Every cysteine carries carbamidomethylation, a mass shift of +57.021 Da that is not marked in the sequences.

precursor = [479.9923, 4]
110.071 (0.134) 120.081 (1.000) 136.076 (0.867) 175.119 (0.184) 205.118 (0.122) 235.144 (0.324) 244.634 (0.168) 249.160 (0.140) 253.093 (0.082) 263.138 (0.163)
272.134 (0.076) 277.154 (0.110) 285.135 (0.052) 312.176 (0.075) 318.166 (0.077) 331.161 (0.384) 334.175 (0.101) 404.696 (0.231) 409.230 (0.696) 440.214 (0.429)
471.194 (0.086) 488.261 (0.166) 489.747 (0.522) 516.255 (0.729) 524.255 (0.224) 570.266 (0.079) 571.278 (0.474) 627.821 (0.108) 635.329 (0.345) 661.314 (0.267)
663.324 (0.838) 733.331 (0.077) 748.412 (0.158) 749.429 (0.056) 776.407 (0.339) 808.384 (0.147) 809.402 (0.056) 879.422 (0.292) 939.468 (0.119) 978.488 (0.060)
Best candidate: DRPFFLYVAFHDPHR, almost certain, 99%
Error: -4.2 ppm; Intensity explained: 95%; Observed mass: 1915.940 Da
Ions assigned: imm(H) at 110.07, imm(F) at 120.08, imm(Y) at 136.08, y1 at 175.12, y3^2 at 205.12, int. YV-CO at 235.14, int. LY-CO at 249.16, int. HD at 253.09, int. YV at 263.14, b2 at 272.13, int. LY at 277.15, int. FH at 285.14, y2 at 312.18, y5^2 at 331.16, int. YVA at 334.18, y6^2 at 404.70, y3 at 409.23, y7^2 at 440.21, int. AFHD at 471.19, a4 at 488.26, y8^2 at 489.75, b4 at 516.26, y4 at 524.26, y9^2 at 571.28, y10^2 at 627.82, a5 at 635.33, y5 at 661.31, b5 at 663.32, a6 at 748.41, b6 at 776.41, y6 at 808.38, y7 at 879.42, b7 at 939.47, y8 at 978.49

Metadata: The material is from Homo sapiens. Dissociation method: HCD.